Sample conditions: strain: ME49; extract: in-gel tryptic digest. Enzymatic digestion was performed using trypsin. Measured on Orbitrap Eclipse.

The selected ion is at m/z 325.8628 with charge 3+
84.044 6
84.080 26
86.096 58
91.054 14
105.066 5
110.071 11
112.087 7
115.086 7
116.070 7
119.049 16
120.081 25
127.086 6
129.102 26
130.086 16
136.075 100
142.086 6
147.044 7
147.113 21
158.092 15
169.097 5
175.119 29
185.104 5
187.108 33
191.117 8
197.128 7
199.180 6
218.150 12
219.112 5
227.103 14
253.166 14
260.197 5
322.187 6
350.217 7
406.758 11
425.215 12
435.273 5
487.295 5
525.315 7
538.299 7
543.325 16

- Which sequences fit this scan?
  1. YIRPTGLR, 99%

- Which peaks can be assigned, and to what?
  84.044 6 none
84.080 26 none
86.096 58 immonium L/I
91.054 14 none
105.066 5 none
110.071 11 none
112.087 7 immonium R-NH3
115.086 7 none
116.070 7 none
119.049 16 none
120.081 25 none
127.086 6 none
129.102 26 none
130.086 16 none
136.075 100 immonium Y
142.086 6 none
147.044 7 none
147.113 21 none
158.092 15 y1-NH3
169.097 5 none
175.119 29 y1
185.104 5 none
187.108 33 none
191.117 8 none
197.128 7 none
199.180 6 none
218.150 12 none
219.112 5 none
227.103 14 none
253.166 14 none
260.197 5 none
322.187 6 none
350.217 7 y6^2
406.758 11 y7^2
425.215 12 none
435.273 5 none
487.295 5 none
525.315 7 y5-H2O
538.299 7 none
543.325 16 y5

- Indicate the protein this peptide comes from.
  Ribosome biogenesis protein NSA2 homolog (TGME49_242800, A0A125YNA9), residues 170 to 177.